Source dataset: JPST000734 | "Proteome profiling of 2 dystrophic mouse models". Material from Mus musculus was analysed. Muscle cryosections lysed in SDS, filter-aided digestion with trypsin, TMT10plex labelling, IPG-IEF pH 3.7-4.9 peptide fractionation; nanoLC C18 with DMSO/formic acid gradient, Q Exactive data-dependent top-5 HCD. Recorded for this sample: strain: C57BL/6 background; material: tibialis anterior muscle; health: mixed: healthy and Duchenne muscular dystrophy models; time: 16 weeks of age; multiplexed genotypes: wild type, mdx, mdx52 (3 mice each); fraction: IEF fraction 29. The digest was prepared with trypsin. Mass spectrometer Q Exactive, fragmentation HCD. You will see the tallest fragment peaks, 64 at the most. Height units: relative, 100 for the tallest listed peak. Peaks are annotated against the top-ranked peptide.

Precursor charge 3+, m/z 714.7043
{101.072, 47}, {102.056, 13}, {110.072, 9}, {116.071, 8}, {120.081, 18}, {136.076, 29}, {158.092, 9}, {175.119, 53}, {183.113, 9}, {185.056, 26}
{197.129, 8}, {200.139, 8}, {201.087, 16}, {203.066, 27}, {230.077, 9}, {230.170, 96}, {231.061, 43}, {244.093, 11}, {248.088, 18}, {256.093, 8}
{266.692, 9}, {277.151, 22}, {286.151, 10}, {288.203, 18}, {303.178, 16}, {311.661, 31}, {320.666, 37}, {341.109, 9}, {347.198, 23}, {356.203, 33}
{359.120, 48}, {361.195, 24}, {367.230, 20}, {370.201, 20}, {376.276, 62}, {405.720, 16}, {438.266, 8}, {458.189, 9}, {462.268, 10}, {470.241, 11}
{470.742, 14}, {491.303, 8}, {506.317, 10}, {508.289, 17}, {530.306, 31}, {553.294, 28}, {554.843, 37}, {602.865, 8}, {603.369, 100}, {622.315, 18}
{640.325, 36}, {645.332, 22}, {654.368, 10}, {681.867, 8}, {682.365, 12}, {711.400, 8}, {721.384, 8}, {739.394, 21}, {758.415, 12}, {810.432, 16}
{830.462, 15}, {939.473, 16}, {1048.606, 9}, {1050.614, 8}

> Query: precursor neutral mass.
2141.091 Da = 3 × (m/z − 1.00728).

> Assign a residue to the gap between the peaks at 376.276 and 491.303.
The gap is 115.027, which matches aspartate (D), residue mass 115.027.

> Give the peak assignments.
| m/z | ion |
|---|---|
| 376.28 | y1 |
| 491.30 | y2 |
| 654.37 | y3 |
| 506.32 | y4++ |
| 554.84 | y5++ |
| 603.37 | y6++ |
| 231.06 | b2 |
| 359.12 | b3 |
| 458.19 | b4 |
| 341.11 | b3-H2O |
| 203.07 | a2 |
| 830.46 | internal-PPK[+229.1629]YD |
| 101.07 | immonium Q |
| 120.08 | immonium F |
| 136.08 | immonium Y |
| 230.17 | whole tag |

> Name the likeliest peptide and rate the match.
DDQVFSMNPPK[+229.1629]YDK[+229.1629], probability 99%

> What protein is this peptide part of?
Myosin-4 (Myh4, Q5SX39), residues 74 to 87.

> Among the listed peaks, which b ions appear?
b2, b3 and b4.